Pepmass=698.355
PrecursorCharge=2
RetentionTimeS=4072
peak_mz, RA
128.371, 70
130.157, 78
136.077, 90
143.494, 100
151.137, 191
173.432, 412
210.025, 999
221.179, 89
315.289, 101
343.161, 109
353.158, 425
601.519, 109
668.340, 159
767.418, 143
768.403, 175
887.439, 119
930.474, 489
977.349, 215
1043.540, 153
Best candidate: TNHIYVSSDDIK[+4.0251]
How sure: strong
Elemental formula: C60H90[2H]4N16O22 | Calculated monoisotopic mass: 1394.6980 Da | Bond coverage: 5 of 11 | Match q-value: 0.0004 | From protein: Pre-mRNA-processing-splicing factor 8 (PRPF8, Q6P2Q9) | Organism: Homo sapiens | Order taken from the database: T1-H3, S7-I11
Interpreted peaks:
930.474  y8
353.158  b3
151.137  y1
668.340  y6
1043.540  y9
767.418  y7
136.077  imm Y

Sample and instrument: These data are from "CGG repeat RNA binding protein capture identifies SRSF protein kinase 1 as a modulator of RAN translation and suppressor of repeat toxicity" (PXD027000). This one is from Homo sapiens. Sample details: strain: HEK293T; material: cells; extract: FLAG pull-down of PP7-tagged RNA. Digest: trypsin. Fragmentation by HCD; spectra measured on Orbitrap Fusion.